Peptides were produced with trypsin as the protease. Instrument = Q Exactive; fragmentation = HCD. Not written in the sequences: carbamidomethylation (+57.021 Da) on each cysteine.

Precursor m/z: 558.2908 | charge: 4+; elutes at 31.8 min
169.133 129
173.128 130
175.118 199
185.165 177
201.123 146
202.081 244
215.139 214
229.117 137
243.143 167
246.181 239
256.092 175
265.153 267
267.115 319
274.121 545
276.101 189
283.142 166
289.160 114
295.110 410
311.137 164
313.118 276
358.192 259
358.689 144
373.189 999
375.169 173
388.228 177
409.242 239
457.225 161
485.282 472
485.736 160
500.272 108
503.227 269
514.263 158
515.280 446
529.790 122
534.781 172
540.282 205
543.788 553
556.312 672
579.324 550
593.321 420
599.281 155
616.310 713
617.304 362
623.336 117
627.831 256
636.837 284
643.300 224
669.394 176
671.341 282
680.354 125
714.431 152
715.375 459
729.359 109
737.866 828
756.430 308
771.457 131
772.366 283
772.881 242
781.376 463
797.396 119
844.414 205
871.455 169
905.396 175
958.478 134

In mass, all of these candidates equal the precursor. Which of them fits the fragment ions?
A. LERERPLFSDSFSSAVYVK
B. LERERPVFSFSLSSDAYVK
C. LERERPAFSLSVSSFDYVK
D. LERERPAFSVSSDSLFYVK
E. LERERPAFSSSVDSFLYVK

D. Count of matched b and y ions: 2 for A, 2 for B, 6 for C, 15 for D and 11 for E.

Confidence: almost certain, 99%
Peak annotations: 737.866 -> b13++; 616.310 -> y11++; 556.312 -> y4; 543.788 -> b9++; 781.376 -> b14++; 593.321 -> b10++; 756.430 -> y6; 636.837 -> b11++; 671.341 -> b12-H2O++; 627.831 -> b11-H2O++; 246.181 -> y2; 409.242 -> y3; 215.139 -> a2; 669.394 -> y5; 534.781 -> b9-H2O++; 871.455 -> y7; 283.142 -> int(FY-CO); 311.137 -> int(FY); 514.263 -> y9-H2O++; 201.123 -> int(SL); 958.478 -> y8; 173.128 -> int(SL-CO); 680.354 -> b12++; 729.359 -> b13-NH3++; 500.272 -> b8++